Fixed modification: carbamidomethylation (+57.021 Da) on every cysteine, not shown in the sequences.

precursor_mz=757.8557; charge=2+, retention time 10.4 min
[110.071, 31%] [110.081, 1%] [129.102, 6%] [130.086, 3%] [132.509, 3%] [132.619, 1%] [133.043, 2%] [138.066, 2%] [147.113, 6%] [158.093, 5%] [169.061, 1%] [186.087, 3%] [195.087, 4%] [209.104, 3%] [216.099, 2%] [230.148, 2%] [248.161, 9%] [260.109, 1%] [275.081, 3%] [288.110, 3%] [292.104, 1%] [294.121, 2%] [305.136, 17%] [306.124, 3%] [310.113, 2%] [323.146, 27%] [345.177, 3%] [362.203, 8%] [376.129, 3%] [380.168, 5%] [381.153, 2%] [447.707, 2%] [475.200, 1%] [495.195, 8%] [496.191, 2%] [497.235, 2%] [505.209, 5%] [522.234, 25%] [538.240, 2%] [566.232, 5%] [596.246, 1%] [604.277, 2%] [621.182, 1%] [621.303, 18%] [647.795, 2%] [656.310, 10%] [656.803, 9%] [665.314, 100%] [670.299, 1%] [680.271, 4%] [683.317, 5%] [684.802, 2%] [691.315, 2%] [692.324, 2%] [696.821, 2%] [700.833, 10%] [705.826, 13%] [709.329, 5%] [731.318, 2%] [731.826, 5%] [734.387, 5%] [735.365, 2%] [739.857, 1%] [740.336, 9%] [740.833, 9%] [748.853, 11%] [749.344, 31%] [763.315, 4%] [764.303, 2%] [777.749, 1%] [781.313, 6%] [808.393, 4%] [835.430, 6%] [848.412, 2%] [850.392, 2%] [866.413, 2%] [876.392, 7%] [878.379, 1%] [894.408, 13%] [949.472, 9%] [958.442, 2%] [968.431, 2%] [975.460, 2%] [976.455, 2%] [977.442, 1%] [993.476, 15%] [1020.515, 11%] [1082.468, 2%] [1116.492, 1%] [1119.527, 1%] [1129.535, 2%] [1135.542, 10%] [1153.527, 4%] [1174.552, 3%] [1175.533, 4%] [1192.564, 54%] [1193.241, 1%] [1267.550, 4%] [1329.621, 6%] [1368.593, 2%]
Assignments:
ion	m/z
imm H	110.071
y1-H2O	129.102
y1-NH3	130.086
imm C(cam)	133.043
y1	147.113
a2	158.093
b2-NH3	169.061
b2	186.087
int. HG	195.087
int. AH	209.104
int. NT	216.099
y2-H2O	230.148
y2	248.161
int. VC	260.109
int. CN	275.081
b3-H2O	305.136
b3-NH3	306.124
int. HGD	310.113
b3	323.146
y3-NH3	345.177
y3	362.203
int. CNT	376.129
b4	380.168
int. AHGD	381.153
b9²⁺	447.707
int. VCNT	475.200
b5	495.195
y4-NH3	505.209
y4	522.234
a6	538.240
b6	566.232
y5-NH3	604.277
y5	621.303
y12-H2O²⁺	656.310
y12-NH3²⁺	656.803
y12²⁺	665.314
b7	680.271
b13²⁺	684.802
y13-NH3²⁺	692.324
y13²⁺	700.833
y6	734.387
parent-H2O²⁺	748.853
parent-NH3²⁺	749.344
b8-H2O	763.315
b8-NH3	764.303
y7	835.430
a9	866.413
b9-H2O	876.392
b9	894.408
y8	949.472
b10-H2O	975.460
b10-NH3	976.455
b10	993.476
y9	1020.515
y10	1135.542
y11-H2O	1174.552
y11-NH3	1175.533
y11	1192.564
b12	1267.550
y12	1329.621
b13	1368.593
Sequence: NAHGDANTIVCNTK
Estimated probability: 99%
Formula: C60H99N21O23S
Error: +1.7 ppm
Intensity explained: 83%
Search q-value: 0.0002
Source protein: Galectin-1 (Lgals1, P16045)
Position in protein: 51-64
Order not shown by the fragments: none

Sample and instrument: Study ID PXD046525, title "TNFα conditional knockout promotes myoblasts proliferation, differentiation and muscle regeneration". The sample analysed here came from Mus musculus. Sample conditions: material: primary myoblasts; genotype: floxed control (Tnf flox); time: 2 days differentiation; extract: cytoplasmic protein fraction. Proteins were digested with trypsin. Instrument and fragmentation method: Orbitrap Exploris 480, HCD.